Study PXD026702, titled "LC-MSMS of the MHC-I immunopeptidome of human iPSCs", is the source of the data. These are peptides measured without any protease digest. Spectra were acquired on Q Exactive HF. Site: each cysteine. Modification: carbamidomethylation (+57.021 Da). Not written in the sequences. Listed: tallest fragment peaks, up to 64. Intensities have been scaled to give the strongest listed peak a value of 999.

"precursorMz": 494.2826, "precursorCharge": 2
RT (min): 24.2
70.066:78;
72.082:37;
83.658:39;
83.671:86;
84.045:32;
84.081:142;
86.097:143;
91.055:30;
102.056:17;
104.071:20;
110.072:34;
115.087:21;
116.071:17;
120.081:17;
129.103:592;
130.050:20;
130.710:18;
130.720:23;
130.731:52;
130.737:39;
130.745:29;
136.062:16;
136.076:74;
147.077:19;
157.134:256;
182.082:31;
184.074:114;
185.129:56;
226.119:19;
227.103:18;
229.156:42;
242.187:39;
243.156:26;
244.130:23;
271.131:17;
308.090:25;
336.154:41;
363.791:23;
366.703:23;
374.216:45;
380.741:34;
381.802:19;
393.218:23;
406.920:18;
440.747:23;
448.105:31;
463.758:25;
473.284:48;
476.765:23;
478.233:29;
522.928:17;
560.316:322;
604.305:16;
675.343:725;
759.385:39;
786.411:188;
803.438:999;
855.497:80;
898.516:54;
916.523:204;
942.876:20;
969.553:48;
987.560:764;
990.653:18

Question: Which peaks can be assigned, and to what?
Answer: 72.082 imm. V | 84.045 imm. Q-NH3 | 84.081 imm. K-NH3 | 86.097 imm. L/I | 157.134 a2 | 185.129 b2 | 242.187 int LK | 244.130 int KD | 374.216 y3 | 393.218 y7-H2O++ | 473.284 y4 | 560.316 y5 | 675.343 y6 | 786.411 y7-NH3 | 803.438 y7 | 898.516 b8 | 916.523 y8 | 987.560 prec

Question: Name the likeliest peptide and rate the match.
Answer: ALKDSVQRA (confidence 0.99)

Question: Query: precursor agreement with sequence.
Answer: Referenced to the computed m/z of 494.2827, the error is -0.2 ppm.

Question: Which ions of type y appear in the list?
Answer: y3, y4, y5, y6, y7 and y8.